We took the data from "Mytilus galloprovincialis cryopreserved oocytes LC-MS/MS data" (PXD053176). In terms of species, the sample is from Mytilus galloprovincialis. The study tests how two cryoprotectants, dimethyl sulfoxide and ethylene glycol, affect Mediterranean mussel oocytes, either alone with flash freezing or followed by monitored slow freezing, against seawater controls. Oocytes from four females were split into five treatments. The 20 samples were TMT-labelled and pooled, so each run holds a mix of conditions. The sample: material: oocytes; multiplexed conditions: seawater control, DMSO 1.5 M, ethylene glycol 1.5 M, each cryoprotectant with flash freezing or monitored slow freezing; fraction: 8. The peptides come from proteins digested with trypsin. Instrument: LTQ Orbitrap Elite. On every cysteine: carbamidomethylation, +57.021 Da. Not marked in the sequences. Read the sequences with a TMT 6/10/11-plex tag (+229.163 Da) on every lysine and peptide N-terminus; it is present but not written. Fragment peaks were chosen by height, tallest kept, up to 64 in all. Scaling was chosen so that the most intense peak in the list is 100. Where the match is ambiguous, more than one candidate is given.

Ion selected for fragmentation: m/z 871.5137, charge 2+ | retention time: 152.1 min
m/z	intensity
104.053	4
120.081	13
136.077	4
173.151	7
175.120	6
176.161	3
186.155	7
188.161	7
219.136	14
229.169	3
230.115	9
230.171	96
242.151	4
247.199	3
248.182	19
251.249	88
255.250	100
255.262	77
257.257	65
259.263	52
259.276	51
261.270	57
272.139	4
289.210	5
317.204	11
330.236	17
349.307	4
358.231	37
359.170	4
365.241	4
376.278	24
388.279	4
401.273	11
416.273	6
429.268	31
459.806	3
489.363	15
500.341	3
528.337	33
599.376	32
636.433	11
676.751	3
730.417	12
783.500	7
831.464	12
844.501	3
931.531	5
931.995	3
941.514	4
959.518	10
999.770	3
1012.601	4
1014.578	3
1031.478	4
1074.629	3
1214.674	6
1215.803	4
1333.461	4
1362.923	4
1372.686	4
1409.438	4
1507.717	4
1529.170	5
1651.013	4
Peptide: QAVAMTQFFIK [confident, 99%]
Modifications: only the fixed ones
Calculated mass: 1741.0002 Da
Precursor mass error: +7.2 ppm
Matched intensity: 36%
Bonds covered: 10 of 10
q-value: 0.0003
Measured neutral mass: 1741.013 Da
Annotated peaks: {"376.278": "y1", "489.363": "y2", "636.433": "y3", "783.500": "y4", "1012.601": "y6", "358.231": "b1", "429.268": "b2", "528.337": "b3", "599.376": "b4", "730.417": "b5", "831.464": "b6", "959.518": "b7", "941.514": "b7-H2O", "330.236": "a1", "401.273": "a2", "500.341": "a3", "931.531": "a7", "242.151": "int AVA", "104.053": "imm. M", "120.081": "imm. F", "230.171": "cleaved tag"}